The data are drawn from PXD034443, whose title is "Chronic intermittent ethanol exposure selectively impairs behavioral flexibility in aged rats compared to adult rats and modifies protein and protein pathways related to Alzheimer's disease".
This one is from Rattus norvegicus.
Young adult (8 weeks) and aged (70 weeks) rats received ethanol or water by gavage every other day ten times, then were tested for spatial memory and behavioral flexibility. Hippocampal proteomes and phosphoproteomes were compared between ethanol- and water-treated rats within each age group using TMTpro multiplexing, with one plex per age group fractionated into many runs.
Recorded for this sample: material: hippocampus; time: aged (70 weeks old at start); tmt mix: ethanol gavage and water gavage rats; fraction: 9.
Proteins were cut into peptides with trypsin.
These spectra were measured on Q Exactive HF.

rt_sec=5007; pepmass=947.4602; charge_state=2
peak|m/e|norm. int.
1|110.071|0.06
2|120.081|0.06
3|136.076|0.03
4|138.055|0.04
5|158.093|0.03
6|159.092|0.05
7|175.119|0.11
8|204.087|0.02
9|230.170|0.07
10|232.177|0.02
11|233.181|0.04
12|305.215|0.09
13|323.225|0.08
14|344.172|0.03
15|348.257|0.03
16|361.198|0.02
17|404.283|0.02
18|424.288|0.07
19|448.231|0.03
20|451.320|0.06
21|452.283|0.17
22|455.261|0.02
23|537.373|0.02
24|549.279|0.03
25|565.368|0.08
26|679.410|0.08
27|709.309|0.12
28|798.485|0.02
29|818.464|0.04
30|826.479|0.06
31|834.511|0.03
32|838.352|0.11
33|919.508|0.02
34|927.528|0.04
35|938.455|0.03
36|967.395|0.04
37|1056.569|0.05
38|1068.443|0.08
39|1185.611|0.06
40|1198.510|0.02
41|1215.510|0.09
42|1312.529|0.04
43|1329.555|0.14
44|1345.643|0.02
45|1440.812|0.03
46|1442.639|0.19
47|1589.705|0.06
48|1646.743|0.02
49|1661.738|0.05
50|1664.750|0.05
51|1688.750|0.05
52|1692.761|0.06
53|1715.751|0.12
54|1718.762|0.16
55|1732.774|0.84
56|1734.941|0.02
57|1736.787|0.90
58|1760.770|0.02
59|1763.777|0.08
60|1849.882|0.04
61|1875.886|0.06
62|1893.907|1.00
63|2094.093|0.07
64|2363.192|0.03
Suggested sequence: [TMTpro]-FLNFTEEC[Carbamidomethyl]TSWR
ID confidence: high, 99%
Runners-up: nothing close
PTMs: a TMTpro tag on the N-terminus and carbamidomethylation on C8; Formula: C79[13C]7H125N19[15N]2O25S; Calculated mass: 1892.9052 Da; Precursor mass error: +0.4 ppm; Explained intensity: 48%; Bond coverage: 11 of 11
Peak annotations: 120.081: imm F, 158.093: y1-NH3, 159.092: imm W, 175.119: y1, 305.215: whole tag, 344.172: y2-NH3, 361.198: y2, 424.288: a1, 448.231: y3, 452.283: b1, 537.373: a2, 549.279: y4, 565.368: b2, 679.410: b3, 709.309: y5, 798.485: a4, 826.479: b4, 838.352: y6, 927.528: b5, 938.455: precursor-H2O^2+, 967.395: y7, 1056.569: b6, 1068.443: y8, 1185.611: b7, 1215.510: y9, 1312.529: y10-NH3, 1329.555: y10, 1345.643: b8, 1442.639: y11, 1893.907: precursor